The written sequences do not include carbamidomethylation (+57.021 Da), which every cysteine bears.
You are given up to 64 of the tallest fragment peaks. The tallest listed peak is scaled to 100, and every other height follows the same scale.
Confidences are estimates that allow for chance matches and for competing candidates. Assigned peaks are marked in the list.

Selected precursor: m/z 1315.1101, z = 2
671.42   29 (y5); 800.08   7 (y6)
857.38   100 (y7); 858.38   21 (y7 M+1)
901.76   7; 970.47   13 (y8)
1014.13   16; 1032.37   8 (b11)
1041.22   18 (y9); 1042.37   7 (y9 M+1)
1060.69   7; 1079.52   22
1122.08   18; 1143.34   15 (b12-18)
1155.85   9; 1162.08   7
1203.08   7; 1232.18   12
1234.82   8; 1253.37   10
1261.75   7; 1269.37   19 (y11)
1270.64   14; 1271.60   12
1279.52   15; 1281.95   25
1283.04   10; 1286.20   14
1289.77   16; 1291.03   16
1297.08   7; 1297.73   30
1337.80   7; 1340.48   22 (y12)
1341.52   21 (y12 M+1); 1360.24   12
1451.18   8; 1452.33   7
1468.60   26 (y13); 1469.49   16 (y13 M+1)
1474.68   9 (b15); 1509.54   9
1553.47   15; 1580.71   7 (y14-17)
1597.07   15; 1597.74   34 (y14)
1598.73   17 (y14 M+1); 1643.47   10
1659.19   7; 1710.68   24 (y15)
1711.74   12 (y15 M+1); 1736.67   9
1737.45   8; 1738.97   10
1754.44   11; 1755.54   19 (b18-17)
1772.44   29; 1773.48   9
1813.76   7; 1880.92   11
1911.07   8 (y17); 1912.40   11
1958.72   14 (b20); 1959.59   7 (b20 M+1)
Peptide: TGSGDADDSLLEQANNAIGEYFADR (90%)
Molecular formula: C109H165N31O45
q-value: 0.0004
Stretches of unproven order: T1-D8, S9-L10, Y21-R25

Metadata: Biological source: Mus musculus. Experimental condition: run type: fraction series; material: testis; extract: phosphopeptides, SCX-IMAC enrichment; fraction: 6. Cleavage enzyme: trypsin. Setup: LTQ Orbitrap, CID. MS2 resolution: low (0.5 m/z tolerance).